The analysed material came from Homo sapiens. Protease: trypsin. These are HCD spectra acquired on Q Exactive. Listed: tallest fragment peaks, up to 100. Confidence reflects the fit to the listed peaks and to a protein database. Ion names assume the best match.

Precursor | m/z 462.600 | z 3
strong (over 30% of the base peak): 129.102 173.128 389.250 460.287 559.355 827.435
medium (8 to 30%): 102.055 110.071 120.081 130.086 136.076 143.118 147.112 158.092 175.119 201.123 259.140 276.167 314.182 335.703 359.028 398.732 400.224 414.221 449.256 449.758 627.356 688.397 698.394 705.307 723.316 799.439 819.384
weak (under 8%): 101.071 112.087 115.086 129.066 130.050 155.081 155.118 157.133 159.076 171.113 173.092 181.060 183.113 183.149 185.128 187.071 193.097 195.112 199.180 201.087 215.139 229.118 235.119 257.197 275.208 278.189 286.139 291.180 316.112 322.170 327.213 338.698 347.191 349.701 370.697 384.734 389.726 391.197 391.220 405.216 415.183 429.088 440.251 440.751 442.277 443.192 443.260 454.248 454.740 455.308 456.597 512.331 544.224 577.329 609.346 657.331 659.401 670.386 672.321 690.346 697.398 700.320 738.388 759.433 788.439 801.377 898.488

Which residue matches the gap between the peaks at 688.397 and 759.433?
Taking the difference yields 71.036, in agreement with alanine (A), residue mass 71.037.

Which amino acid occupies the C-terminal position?
Arginine, i.e. R.

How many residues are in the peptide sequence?
Peptide length = 13 residues.

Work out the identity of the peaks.
175.119: y1 | 276.167: y2 | 389.250: y3 | 460.287: y4 | 559.355: y5 | 688.397: y6 | 759.433: y7 | 171.113: b2 | 327.213: b3 | 455.308: b4 | 512.331: b5 | 627.356: b6 | 314.182: b6^2 | 698.394: b7 | 349.701: b7^2 | 827.435: b8 | 414.221: b8^2 | 158.092: y1-NH3 | 259.140: y2-NH3 | 442.277: y4-H2O | 443.260: y4-NH3 | 670.386: y6-H2O | 609.346: b6-H2O | 405.216: b8-H2O^2 | 143.118: a2 | 799.439: a8 | 456.597: parent-H2O^3 | 157.133: internal AI-CO | 159.076: internal DA-CO | 173.092: internal AE-CO | 185.128: internal AI | 187.071: internal DA | 201.087: internal AE | 201.123: internal EV-CO | 215.139: internal IT | 229.118: internal EV | 316.112: internal DAE | 415.183: internal DAEV | 102.055: Imm-E | 112.087: Imm-R-NH3

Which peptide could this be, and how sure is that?
GLRKGDAEVAITR - near certain, 99%

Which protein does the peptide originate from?
ABC-type organic anion transporter ABCA8 (ABCA8, O94911), residues 1388 to 1400.

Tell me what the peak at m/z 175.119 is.
The ion y1 gives the peak at m/z 175.119; it corresponds to the last residue (R), charge 1+.

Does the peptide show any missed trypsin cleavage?
2; cleavage was missed after R3 and K4.